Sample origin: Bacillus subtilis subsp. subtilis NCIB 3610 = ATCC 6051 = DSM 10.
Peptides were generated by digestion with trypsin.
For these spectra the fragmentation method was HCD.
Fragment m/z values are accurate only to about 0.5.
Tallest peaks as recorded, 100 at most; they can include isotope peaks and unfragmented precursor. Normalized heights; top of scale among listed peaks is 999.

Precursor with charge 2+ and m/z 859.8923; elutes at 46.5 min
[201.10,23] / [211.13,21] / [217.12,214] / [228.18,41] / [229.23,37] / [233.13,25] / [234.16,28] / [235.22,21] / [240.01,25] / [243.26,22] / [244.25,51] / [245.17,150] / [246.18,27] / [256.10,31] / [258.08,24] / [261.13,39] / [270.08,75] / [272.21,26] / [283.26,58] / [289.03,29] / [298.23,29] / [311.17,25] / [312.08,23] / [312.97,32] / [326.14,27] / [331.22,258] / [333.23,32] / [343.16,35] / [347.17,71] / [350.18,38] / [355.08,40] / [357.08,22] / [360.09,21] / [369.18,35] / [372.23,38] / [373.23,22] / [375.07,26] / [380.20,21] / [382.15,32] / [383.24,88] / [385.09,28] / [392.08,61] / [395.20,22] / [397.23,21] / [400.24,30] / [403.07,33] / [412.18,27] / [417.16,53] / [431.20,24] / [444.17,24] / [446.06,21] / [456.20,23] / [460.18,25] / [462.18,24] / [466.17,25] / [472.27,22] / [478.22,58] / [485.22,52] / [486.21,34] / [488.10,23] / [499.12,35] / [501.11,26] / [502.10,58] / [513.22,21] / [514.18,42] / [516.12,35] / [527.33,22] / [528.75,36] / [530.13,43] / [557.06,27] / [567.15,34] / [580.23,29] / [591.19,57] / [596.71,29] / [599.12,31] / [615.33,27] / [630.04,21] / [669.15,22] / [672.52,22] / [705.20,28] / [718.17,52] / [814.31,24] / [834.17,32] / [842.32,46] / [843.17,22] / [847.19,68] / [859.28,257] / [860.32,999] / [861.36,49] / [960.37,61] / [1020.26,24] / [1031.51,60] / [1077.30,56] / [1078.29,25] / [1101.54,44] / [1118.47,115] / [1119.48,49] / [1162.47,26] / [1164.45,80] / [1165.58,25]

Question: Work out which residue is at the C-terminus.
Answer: Residue: lysine (K).

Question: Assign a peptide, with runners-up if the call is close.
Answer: MLFYSGWENEESVK
Confidence in the match: 99%

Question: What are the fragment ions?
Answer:
333.23: y3+
462.18: y4+
591.19: y5+
705.20: y6+
1077.30: y9+
1164.45: y10+
245.17: b2+
392.08: b3+
444.17: y4-H2O+
217.12: a2+
1078.29: y9+ isotope
1165.58: y10+ isotope

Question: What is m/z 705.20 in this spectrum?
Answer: At m/z 705.20: y6+, corresponding to the last 6 residues (NEESVK), charge 1+.

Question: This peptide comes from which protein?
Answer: Polyketide synthase PksJ (pksJ, P40806), residues 1403 to 1416.